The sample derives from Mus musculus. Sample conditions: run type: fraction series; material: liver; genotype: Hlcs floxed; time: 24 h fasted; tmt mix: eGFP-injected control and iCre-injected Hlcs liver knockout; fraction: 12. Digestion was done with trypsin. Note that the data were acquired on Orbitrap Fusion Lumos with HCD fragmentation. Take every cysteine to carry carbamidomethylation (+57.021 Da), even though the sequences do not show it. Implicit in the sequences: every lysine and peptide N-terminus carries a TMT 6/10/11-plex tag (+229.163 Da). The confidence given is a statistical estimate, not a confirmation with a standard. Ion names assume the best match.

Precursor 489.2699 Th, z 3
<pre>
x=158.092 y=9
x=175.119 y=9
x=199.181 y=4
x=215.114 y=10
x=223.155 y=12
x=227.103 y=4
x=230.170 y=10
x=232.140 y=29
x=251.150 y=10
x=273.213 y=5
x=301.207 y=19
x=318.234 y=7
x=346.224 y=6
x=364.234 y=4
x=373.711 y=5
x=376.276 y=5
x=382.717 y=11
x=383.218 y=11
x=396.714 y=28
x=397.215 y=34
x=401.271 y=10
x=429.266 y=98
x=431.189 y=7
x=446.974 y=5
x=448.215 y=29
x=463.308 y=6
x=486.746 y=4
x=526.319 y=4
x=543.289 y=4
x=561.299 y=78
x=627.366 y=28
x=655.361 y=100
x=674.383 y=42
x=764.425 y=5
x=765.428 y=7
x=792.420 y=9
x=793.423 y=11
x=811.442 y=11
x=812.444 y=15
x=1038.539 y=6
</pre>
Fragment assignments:
y1-NH3+ 158.09
y1+ 175.12
y2-NH3+ 215.11
int(HI-CO) 223.16
int(PE) 227.10
tag ion 230.17
y2+ 232.14
int(HI) 251.15
a1+ 273.21
b1+ 301.21
int(HII) 364.23
b5++ 396.71
y7-H2O++ 397.22
a2+ 401.27
b2+ 429.27
y4-NH3+ 431.19
y4+ 448.22
b3+ 526.32
y5-H2O+ 543.29
y5+ 561.30
a4+ 627.37
b4+ 655.36
y6+ 674.38
a5+ 764.43
b5+ 792.42
y7+ 811.44
Proposed peptides:
1. AQPEHIISEGR | 99%
Mods: only the fixed ones
Elemental formula: C60[13C]4H105N18[15N]O20
Precursor mass error: -0.6 ppm
Backbone bonds with an ion: 9 of 10
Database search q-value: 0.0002
Species: Mus musculus